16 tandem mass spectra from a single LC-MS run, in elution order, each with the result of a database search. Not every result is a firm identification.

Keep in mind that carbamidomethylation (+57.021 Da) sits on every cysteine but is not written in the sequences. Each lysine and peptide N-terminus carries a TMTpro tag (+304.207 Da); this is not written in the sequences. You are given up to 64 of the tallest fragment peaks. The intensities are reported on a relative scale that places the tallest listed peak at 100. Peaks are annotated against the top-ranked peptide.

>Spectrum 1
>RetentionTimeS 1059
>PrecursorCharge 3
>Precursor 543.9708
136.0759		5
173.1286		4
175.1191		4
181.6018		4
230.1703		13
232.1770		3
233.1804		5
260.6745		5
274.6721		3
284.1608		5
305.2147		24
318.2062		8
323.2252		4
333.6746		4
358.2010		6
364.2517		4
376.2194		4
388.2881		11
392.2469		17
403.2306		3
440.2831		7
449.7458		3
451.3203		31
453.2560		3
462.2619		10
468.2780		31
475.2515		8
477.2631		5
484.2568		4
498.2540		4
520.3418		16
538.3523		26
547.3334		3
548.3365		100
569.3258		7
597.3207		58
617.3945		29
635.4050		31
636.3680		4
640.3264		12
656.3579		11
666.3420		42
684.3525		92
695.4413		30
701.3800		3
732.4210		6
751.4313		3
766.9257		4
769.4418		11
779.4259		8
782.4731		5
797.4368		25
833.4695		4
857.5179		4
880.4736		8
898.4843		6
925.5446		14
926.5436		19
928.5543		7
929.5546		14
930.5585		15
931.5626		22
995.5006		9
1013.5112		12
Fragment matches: y1 at 451.3203 | y2 at 538.3523 | y3 at 635.4050 | y3++ at 318.2062 | y4 at 732.4210 | y5 at 833.4695 | b1 at 468.2780 | b2 at 597.3207 | b3 at 684.3525 | b4 at 797.4368 | b5 at 898.4843 | b6 at 995.5006 | y2-H2O at 520.3418 | y2-H2O++ at 260.6745 | y3-H2O at 617.3945 | y4-NH3++ at 358.2010 | b3-H2O at 666.3420 | b4-H2O at 779.4259 | b5-H2O at 880.4736 | a1 at 440.2831 | a2 at 569.3258 | a3 at 656.3579 | a4 at 769.4418 | immonium Y at 136.0759 | intact tag at 305.2147
Sequence: YESLTD[-18.0106]PSK
Estimated probability: 90%
Alternative assignments: none close
Molecular formula: C61[13C]14H118N12[15N]4O23

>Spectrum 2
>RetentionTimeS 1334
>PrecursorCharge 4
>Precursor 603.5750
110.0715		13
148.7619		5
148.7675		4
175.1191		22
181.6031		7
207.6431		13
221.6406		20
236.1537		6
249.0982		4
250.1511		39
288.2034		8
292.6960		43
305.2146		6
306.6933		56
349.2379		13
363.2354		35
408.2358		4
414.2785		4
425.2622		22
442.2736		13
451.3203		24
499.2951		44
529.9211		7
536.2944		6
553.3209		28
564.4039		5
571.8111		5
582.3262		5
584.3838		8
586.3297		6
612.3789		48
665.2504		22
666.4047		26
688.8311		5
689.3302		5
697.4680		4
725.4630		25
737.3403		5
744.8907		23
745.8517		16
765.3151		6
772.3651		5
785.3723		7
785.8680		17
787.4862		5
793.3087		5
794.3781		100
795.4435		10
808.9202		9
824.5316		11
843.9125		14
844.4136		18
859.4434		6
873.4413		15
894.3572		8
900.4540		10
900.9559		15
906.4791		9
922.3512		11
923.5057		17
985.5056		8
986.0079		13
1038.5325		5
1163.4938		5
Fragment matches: no ion series assigned
Sequence: unassigned

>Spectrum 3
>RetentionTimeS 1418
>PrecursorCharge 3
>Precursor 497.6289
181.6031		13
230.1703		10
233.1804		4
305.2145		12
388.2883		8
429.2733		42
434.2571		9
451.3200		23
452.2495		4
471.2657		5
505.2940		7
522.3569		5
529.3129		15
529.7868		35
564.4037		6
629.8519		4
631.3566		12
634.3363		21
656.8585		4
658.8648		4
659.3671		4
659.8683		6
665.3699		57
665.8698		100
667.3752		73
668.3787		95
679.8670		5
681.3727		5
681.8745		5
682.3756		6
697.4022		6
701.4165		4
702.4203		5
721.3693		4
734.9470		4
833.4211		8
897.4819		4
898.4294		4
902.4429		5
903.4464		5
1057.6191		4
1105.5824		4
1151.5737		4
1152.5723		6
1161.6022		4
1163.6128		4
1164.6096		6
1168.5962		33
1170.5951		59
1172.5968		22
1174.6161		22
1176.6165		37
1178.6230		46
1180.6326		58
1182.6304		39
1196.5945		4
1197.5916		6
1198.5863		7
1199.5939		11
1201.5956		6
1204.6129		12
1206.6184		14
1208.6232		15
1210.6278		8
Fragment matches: no ion series assigned
Sequence: none found

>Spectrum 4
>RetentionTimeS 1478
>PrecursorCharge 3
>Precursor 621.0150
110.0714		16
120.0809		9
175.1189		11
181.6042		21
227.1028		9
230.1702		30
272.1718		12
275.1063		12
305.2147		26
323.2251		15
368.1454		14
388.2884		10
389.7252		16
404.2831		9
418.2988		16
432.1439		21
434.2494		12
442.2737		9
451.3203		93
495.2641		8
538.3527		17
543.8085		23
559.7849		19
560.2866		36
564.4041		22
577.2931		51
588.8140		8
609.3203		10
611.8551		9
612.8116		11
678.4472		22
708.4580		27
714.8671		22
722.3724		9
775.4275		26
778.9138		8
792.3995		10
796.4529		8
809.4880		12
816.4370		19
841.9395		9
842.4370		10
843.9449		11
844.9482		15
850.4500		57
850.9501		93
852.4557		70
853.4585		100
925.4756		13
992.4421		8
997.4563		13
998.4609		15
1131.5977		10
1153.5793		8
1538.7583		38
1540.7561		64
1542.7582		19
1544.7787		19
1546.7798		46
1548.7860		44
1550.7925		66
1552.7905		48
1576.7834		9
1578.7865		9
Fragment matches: no ion series assigned
Sequence: unassigned

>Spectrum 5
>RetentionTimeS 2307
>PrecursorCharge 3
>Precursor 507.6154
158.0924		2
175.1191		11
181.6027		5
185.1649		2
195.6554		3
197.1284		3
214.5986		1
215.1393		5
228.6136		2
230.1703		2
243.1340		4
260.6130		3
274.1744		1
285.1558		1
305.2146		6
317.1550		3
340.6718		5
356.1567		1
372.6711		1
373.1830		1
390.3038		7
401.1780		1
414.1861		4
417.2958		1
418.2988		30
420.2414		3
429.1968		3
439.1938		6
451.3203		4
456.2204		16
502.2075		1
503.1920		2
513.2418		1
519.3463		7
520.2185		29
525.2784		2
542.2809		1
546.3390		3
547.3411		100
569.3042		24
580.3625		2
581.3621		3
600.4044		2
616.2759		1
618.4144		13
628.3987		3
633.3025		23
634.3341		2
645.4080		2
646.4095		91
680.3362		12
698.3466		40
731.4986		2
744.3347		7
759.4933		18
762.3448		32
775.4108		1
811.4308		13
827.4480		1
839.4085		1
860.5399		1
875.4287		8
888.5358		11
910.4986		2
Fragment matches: y1 at 175.1191 | y3 at 373.1830 | y4 at 520.2185 | y4++ at 260.6130 | y5 at 633.3025 | y5++ at 317.1550 | y6 at 762.3448 | y7 at 875.4287 | b1 at 418.2988 | b2 at 547.3411 | b3 at 646.4095 | b4 at 759.4933 | b5 at 888.5358 | y1-NH3 at 158.0924 | y3-NH3 at 356.1567 | y4-CH4SO at 456.2204 | y4-H2O at 502.2075 | y4-NH3 at 503.1920 | y4-CH4SO++ at 228.6136 | y5-CH4SO at 569.3042 | y5-NH3 at 616.2759 | y5-CH4SO++ at 285.1558 | y6-CH4SO at 698.3466 | y6-H2O at 744.3347 | y6-H2O++ at 372.6711 | y7-CH4SO at 811.4308 | y8-CH4SO at 910.4986 | b3-H2O at 628.3987 | a1 at 390.3038 | a2 at 519.3463 | a3 at 618.4144 | a4 at 731.4986 | a5 at 860.5399 | int. IE-CO at 215.1393 | int. IE at 243.1340 | intact tag at 305.2146
Sequence: IEVIEIM[+15.9949]T[-18.0106]DR
Estimated probability: 60%
Alternative assignments: IEVIEIM[+15.9949]TD[-18.0106]R [30%]
Positional isomers that this scan does not fully resolve.

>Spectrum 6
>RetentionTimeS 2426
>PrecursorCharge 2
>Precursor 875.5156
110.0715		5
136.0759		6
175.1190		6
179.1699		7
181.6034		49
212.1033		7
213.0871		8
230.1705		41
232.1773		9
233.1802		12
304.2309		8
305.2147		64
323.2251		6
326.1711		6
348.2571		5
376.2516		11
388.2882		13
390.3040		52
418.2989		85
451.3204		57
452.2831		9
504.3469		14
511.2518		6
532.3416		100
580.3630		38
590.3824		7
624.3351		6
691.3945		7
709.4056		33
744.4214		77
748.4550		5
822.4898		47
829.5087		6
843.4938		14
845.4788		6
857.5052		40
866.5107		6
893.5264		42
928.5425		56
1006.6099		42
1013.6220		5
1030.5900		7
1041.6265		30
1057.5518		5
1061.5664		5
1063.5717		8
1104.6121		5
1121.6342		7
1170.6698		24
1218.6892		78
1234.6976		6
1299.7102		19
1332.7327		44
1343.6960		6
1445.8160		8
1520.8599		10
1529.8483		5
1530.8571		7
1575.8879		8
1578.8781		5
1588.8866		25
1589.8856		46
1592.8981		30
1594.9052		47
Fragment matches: y1 at 451.3204 | y2 at 580.3630 | y3 at 709.4056 | y4 at 822.4898 | y5 at 893.5264 | y6 at 1006.6099 | y7 at 1121.6342 | y8 at 1218.6892 | y9 at 1332.7327 | b1 at 418.2989 | b2 at 532.3416 | b4 at 744.4214 | b5 at 857.5052 | b6 at 928.5425 | b7 at 1041.6265 | b8 at 1170.6698 | b9 at 1299.7102 | y3-H2O at 691.3945 | y7-NH3 at 1104.6121 | a1 at 390.3040 | a2 at 504.3469 | a5 at 829.5087 | p-H2O++ at 866.5107 | int. NP at 212.1033 | int. PD at 213.0871 | int. PDL at 326.1711 | intact tag at 305.2147
Sequence: INPDLALEEK
Estimated probability: 99%
Alternative assignments: none close
Molecular formula: C66[13C]14H134N14[15N]4O24 | From protein: Stress-induced-phosphoprotein 1 (Stip1, Q60864) | Protein positions: 355-364

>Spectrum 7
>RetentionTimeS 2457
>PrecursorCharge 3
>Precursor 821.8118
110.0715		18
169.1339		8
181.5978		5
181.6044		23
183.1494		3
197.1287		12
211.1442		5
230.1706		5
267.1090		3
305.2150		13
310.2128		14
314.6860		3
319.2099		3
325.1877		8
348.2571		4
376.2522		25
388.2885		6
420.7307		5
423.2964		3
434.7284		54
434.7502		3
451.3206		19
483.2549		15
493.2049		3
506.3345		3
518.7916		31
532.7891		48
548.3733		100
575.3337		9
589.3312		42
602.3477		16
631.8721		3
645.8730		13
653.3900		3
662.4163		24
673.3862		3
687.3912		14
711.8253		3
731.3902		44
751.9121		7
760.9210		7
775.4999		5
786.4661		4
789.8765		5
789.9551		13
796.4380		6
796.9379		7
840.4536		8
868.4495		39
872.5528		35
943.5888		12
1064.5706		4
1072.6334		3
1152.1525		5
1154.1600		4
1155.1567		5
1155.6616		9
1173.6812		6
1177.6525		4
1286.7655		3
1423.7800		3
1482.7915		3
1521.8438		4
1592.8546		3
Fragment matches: y1 at 451.3206 | y2 at 548.3733 | y3 at 662.4163 | y4 at 775.4999 | y5 at 872.5528 | y6 at 943.5888 | y7 at 1072.6334 | y8 at 1173.6812 | y9 at 1286.7655 | b1 at 376.2522 | b3 at 602.3477 | b4 at 731.3902 | b5 at 868.4495 | b5++ at 434.7284 | b6++ at 483.2549 | b7 at 1064.5706 | b7++ at 532.7891 | b8 at 1177.6525 | b8++ at 589.3312 | b9++ at 645.8730 | b11++ at 760.9210 | b12++ at 796.4380 | y8-H2O at 1155.6616 | b10-H2O++ at 687.3912 | b11-H2O++ at 751.9121 | a1 at 348.2571 | a5 at 840.4536 | int. PV-CO at 169.1339 | int. PL-CO at 183.1494 | int. PV at 197.1287 | int. PL at 211.1442 | int. EH at 267.1090 | int. PVL at 310.2128 | int. PLN at 325.1877 | int. PVLL at 423.2964 | int. PEEH at 493.2049 | int. PVLLTE at 653.3900 | immonium H at 110.0715 | intact tag at 305.2150 | b12++ iso1 at 796.9379
Sequence: APEEHPVLLTEAPLNPK
Estimated probability: 99%
Alternative assignments: none close
Molecular formula: C100[13C]14H185N23[15N]4O32

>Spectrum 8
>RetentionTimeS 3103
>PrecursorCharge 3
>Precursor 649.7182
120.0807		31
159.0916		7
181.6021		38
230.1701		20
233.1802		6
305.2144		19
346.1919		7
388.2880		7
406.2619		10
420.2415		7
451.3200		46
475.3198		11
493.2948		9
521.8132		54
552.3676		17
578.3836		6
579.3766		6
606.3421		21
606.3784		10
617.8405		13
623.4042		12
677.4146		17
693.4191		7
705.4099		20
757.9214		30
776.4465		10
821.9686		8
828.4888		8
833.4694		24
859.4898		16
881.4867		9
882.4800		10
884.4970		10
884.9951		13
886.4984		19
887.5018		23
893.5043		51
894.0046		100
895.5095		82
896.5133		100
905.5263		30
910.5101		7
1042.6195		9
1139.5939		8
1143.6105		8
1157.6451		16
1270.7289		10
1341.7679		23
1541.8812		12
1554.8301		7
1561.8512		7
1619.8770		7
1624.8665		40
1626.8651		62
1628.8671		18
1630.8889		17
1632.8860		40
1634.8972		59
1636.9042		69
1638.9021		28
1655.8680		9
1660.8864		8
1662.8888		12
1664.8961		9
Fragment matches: no ion series assigned
Sequence: no confident match

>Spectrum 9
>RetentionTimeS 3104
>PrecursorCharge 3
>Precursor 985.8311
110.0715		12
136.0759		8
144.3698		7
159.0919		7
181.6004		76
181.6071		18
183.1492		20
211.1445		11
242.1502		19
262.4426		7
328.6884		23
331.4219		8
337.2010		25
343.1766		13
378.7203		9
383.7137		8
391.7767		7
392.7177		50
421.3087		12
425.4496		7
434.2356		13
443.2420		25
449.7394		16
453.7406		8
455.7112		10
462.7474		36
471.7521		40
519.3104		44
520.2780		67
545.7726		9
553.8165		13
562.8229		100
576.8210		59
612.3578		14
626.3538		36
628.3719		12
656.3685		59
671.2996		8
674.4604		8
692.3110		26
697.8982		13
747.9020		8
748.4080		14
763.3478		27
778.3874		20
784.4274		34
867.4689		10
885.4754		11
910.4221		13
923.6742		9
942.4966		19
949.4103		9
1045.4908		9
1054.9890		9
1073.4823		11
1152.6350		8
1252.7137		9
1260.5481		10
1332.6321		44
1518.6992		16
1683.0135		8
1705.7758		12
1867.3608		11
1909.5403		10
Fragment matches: y6 at 778.3874 | y12 at 1332.6321 | y14 at 1518.6992 | b2 at 519.3104 | b3 at 656.3685 | b3++ at 328.6884 | b4 at 784.4274 | b4++ at 392.7177 | b5 at 885.4754 | b5++ at 443.2420 | b6 at 942.4966 | b6++ at 471.7521 | b7++ at 520.2780 | b8 at 1152.6350 | b8++ at 576.8210 | b9++ at 626.3538 | b11++ at 747.9020 | y2-H2O at 242.1502 | b4-H2O++ at 383.7137 | b5-H2O at 867.4689 | b5-H2O++ at 434.2356 | b6-H2O++ at 462.7474 | a3 at 628.3719 | int. PI-CO at 183.1492 | int. PI at 211.1445 | int. VWG at 343.1766 | immonium H at 110.0715 | immonium Y at 136.0759 | immonium W at 159.0919 | b11++ iso1 at 748.4080
Sequence: VDHQTGPIVWGEPGTNGQHAFYQL
Estimated probability: 99%
Alternative assignments: none close
Molecular formula: C128[13C]7H196N34[15N]2O39 | From protein: Glucose-6-phosphate isomerase (Gpi, P06745) | Protein positions: 371-394

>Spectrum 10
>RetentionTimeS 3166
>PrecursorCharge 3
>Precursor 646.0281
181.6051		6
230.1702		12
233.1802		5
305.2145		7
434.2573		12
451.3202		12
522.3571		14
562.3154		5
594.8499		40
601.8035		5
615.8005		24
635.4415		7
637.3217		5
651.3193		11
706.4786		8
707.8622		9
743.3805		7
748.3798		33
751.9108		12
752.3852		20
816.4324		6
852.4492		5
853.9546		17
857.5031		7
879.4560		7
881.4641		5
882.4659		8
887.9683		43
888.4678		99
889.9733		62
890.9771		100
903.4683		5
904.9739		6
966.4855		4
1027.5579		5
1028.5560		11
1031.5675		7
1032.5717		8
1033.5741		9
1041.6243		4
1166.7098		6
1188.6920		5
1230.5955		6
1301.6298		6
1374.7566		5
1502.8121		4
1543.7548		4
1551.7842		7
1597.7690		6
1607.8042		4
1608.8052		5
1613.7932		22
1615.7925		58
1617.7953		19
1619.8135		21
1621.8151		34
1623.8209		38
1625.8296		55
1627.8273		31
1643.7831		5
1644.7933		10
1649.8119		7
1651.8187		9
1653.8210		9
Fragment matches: y1 at 451.3202 | y2 at 522.3571 | y3 at 635.4415 | y4 at 706.4786 | y5 at 857.5031 | y7 at 1041.6243 | y8 at 1188.6920 | y8++ at 594.8499 | y10 at 1374.7566 | y11 at 1502.8121 | y11++ at 751.9108 | b1 at 434.2573 | b2 at 562.3154 | b4 at 748.3798 | b6 at 966.4855 | b8 at 1230.5955 | b9 at 1301.6298 | intact tag at 305.2145
Sequence: EQADFAIEALAK plus a sodium ion in place of a proton (+21.982 Da), site not determined
Estimated probability: 60%
Alternative assignments: EQADFALEALAK plus a sodium ion in place of a proton (+21.982 Da), site not determined [25%]
These differ only by I and L, which have the same mass.

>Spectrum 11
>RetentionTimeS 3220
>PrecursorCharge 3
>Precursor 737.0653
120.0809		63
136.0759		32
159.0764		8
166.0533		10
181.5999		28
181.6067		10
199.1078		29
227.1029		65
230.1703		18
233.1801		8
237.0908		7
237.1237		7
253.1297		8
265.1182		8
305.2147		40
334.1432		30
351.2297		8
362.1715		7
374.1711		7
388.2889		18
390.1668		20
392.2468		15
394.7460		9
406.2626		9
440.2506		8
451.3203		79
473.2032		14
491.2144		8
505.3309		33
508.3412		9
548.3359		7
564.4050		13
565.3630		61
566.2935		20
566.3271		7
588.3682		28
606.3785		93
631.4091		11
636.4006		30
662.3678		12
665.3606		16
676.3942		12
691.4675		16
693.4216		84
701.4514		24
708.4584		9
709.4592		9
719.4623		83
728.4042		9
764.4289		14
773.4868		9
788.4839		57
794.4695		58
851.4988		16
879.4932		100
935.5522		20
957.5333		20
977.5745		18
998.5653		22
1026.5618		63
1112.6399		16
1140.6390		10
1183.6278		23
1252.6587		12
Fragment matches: y1 at 451.3203 | y2 at 565.3630 | y3 at 636.4006 | y4 at 693.4216 | y5 at 794.4695 | y6 at 957.5333 | y8 at 1183.6278 | b1 at 392.2468 | b2 at 505.3309 | b3 at 606.3785 | b4 at 719.4623 | b5 at 879.4932 | b6 at 1026.5618 | b8 at 1252.6587 | y2-NH3 at 548.3359 | y4-NH3 at 676.3942 | b3-H2O at 588.3682 | b4-H2O at 701.4514 | a4 at 691.4675 | a5 at 851.4988 | a6 at 998.5653 | int. TG at 159.0764 | int. PE-CO at 199.1078 | int. PE at 227.1029 | int. YT-CO at 237.1237 | int. YT at 265.1182 | int. FPE at 374.1711 | int. PEY at 390.1668 | int. PEYT at 491.2144 | immonium F at 120.0809 | immonium Y at 136.0759 | intact tag at 305.2147
Sequence: SLTICFPEYTGANK
Estimated probability: 99%
Alternative assignments: none close
Molecular formula: C87[13C]14H159N19[15N]4O29S | From protein: Guanine nucleotide-binding protein G(i) subunit alpha-2 (Gnai2, P08752) | Protein positions: 283-296

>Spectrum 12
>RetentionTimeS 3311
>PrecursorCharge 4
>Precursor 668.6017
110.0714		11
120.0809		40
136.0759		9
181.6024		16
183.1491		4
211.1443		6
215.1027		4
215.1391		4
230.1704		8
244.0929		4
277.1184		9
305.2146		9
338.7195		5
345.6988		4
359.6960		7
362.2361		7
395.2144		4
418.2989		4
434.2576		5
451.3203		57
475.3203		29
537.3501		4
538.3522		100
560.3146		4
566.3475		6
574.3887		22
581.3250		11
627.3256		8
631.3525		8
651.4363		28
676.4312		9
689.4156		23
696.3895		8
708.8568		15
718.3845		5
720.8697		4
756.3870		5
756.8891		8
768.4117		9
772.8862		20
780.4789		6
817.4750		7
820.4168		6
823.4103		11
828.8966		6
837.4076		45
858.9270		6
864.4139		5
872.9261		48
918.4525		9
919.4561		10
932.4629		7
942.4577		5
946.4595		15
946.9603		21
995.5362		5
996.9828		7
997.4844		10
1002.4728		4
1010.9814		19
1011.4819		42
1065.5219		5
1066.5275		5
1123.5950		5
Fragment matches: y1 at 451.3203 | y2 at 538.3522 | y3 at 651.4363 | y4 at 780.4789 | y9++ at 720.8697 | y10++ at 756.3870 | y11++ at 820.4168 | b1 at 362.2361 | b2 at 475.3203 | b3 at 574.3887 | b4 at 689.4156 | b5 at 817.4750 | y13-NH3++ at 919.4561 | int. VD at 215.1027 | int. DQ at 244.0929 | int. FE at 277.1184 | immonium F at 120.0809 | immonium Y at 136.0759 | intact tag at 305.2146 | y10++ iso1 at 756.8891
Sequence: GIVDQSQQAYQEAFEISK with a sodium ion in place of a proton (+21.982 Da); the site is not settled
Estimated probability: 90%
Alternative assignments: none close
From protein: 14-3-3 protein zeta/delta (Ywhaz, P63101) | Protein positions: 140-157

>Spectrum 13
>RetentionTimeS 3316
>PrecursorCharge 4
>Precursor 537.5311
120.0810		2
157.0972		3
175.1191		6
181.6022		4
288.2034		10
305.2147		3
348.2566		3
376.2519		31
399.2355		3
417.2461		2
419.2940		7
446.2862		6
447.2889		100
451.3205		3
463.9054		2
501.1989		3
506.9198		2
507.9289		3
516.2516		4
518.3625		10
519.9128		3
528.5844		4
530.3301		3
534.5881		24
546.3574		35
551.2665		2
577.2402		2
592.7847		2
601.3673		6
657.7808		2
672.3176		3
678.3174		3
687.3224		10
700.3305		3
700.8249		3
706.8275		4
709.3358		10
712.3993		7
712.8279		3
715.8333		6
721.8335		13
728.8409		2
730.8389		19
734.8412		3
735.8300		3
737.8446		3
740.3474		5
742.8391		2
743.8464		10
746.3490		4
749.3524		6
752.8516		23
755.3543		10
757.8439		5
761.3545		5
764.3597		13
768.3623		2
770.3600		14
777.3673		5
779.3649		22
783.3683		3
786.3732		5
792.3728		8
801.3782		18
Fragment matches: y1 at 175.1191 | y2 at 288.2034 | y3 at 417.2461 | y4 at 530.3301 | y5 at 601.3673 | y6 at 768.3623 | y9++ at 551.2665 | y13++ at 709.3358 | y14++ at 752.8516 | y15++ at 801.3782 | b1 at 376.2519 | b2 at 447.2889 | b3 at 546.3574 | y3-H2O at 399.2355 | y10-H2O++ at 592.7847 | y12-NH3++ at 672.3176 | y13-H2O++ at 700.3305 | y13-NH3++ at 700.8249 | y14-H2O++ at 743.8464 | y15-H2O++ at 792.3728 | a1 at 348.2566 | a2 at 419.2940 | a3 at 518.3625 | intact tag at 305.2147
Sequence: AAVPSGASTGIYEALELR with a calcium ion in place of two protons (+37.947 Da); the site is not settled
Estimated probability: 90%
Alternative assignments: none close

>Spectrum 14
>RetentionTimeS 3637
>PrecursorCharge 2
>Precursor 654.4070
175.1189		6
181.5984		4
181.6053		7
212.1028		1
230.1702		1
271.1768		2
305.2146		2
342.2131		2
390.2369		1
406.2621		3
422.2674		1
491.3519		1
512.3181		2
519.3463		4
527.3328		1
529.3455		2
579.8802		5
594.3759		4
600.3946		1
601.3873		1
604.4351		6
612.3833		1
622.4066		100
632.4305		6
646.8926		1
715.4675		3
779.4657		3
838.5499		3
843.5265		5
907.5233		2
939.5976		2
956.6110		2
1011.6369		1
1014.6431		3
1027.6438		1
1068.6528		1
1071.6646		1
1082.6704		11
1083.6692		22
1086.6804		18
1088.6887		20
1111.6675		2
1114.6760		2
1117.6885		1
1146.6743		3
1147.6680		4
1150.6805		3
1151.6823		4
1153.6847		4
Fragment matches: y1 at 175.1189 | y4 at 529.3455 | b1 at 406.2621 | b2 at 519.3463 | b3 at 632.4305 | b4 at 779.4657 | b5 at 907.5233 | y2-NH3 at 271.1768 | y4-NH3 at 512.3181 | y5-CH4SO at 612.3833 | y7-CH4SO at 838.5499 | b4-CH4SO at 715.4675 | b5-CH4SO at 843.5265 | b6-CH4SO at 956.6110 | a2 at 491.3519 | a3 at 604.4351 | p-CH4SO++ at 622.4066 | intact tag at 305.2146
Sequence: TLIM[+15.9949]QLLR
Estimated probability: 90%
Alternative assignments: none close
Molecular formula: C52[13C]7H107N13[15N]2O15S

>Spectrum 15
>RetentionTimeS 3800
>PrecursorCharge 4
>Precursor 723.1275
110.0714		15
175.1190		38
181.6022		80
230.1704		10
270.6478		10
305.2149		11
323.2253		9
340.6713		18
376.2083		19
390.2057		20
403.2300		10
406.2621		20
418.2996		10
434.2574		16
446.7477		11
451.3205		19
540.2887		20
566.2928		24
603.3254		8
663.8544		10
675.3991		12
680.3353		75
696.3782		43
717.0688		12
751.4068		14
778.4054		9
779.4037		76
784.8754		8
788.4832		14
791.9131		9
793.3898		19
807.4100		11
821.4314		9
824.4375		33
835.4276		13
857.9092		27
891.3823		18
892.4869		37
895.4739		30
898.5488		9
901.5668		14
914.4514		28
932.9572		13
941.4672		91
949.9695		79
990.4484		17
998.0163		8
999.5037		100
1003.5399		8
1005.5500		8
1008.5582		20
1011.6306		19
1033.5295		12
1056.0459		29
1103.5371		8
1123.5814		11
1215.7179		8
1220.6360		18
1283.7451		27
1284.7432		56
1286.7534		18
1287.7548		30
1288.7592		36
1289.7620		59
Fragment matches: y1 at 175.1190 | y3 at 403.2300 | y4 at 540.2887 | y4++ at 270.6478 | y6 at 696.3782 | y7 at 824.4375 | y8 at 895.4739 | y9 at 1008.5582 | y10 at 1123.5814 | y11 at 1220.6360 | y15++ at 857.9092 | y16++ at 914.4514 | y17++ at 949.9695 | y18++ at 999.5037 | y19++ at 1056.0459 | b1 at 406.2621 | b2 at 566.2928 | b3 at 680.3353 | b4 at 779.4037 | b5 at 892.4869 | y7-NH3 at 807.4100 | a4 at 751.4068 | immonium H at 110.0714 | intact tag at 305.2149
Sequence: TCNVLVALEQQSPDIAQGVHLDR + a sodium ion in place of a proton (+21.982 Da) (site open)
Estimated probability: 90%
Alternative assignments: none close
From protein: S-adenosylmethionine synthase isoform type-2 (Mat2a, Q3THS6) | Protein positions: 103-125

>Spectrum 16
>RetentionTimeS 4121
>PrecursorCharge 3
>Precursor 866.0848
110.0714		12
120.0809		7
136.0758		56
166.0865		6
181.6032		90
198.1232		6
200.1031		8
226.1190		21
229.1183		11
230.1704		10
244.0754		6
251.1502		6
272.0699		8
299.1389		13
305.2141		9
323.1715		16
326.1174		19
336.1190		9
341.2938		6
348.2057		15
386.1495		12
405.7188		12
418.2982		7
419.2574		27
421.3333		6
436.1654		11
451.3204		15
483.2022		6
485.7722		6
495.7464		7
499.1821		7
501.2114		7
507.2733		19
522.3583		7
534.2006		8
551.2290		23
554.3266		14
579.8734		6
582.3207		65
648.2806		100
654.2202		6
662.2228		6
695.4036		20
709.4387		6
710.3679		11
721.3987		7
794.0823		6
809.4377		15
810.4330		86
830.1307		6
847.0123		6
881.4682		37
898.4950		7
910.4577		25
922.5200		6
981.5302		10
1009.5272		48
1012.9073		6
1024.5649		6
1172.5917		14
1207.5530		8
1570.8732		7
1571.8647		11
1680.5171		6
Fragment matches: y1 at 166.0865 | y2 at 326.1174 | y4 at 551.2290 | y5 at 648.2806 | b1 at 419.2574 | b2 at 582.3207 | b3 at 695.4036 | b4 at 810.4330 | b5 at 881.4682 | b6 at 1009.5272 | b7 at 1172.5917 | y3-H2O at 436.1654 | y4-NH3 at 534.2006 | a2 at 554.3266 | a6 at 981.5302 | int. PQ-CO at 198.1232 | int. AQ at 200.1031 | int. PQ at 226.1190 | int. LD at 229.1183 | int. PPQ at 323.1715 | int. YGD at 336.1190 | int. PQC at 386.1495 | int. PPQC at 483.2022 | int. YYGD at 499.1821 | immonium F at 120.0809 | immonium Y at 136.0758 | intact tag at 305.2141
Sequence: NYLDAQYYGDIGIGTPPQCF
Estimated probability: 99%
Alternative assignments: none close
Molecular formula: C112[13C]7H171N25[15N]2O36S | From protein: Cathepsin D (Ctsd, P18242) | Protein positions: 73-92

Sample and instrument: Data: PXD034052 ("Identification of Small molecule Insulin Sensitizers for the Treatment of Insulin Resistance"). The material is from Mus musculus. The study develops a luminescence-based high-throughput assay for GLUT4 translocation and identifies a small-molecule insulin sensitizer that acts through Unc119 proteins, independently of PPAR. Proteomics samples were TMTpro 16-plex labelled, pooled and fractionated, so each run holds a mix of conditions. Recorded for this sample: multiplex: pooled TMTpro-16plex channels of mixed experimental conditions. Digestion of the proteins employed trypsin. Mass spectrometer Orbitrap Eclipse, fragmentation HCD.